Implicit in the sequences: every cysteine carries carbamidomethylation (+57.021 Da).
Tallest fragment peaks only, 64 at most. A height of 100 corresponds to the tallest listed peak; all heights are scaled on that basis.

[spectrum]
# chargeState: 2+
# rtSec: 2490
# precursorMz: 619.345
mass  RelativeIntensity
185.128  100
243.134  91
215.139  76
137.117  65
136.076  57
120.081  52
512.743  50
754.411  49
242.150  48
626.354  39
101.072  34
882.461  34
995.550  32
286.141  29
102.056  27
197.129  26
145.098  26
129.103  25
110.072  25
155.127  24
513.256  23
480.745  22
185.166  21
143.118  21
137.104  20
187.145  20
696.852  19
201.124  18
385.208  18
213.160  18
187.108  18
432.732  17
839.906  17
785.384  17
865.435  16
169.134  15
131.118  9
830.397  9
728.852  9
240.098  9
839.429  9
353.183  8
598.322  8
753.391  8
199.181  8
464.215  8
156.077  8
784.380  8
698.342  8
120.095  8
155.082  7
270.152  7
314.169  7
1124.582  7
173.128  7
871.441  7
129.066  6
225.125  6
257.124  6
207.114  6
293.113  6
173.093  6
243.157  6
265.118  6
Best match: LELQQLQAER[+10.0083] - 99%
Modifications: a heavy SILAC label on R10
Chemical formula: C46[13C]6H90N12[15N]4O18
Share of listed intensity explained: 39%
Cleavages seen: 8 of 9
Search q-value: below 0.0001
From protein: Nestin (NES, P48681)
Assignments: y(1) 185.128 | b(2) 243.134 | a(2) 215.139 | y(6) 754.411 | y(5) 626.354 | Q immonium 101.072 | y(7) 882.461 | y(8) 995.550 | E immonium 102.056 | y(3) 385.208 | y(7)-H2O++ 432.732 | y(7)-NH3 865.435 | y(2) 314.169 | y(9) 1124.582 | b(2)-H2O 225.125

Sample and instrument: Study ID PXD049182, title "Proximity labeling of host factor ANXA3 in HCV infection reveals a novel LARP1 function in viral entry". Experimental condition: organism: Homo sapiens; hepatitis C virus; strain: Huh7.5; material: cell lysate streptavidin pull-down; extract: biotinylated proteins, streptavidin enrichment, in-gel trypsin digest. The sample was digested using trypsin. Mass spectrometer: Q Exactive. Fragmentation method: HCD.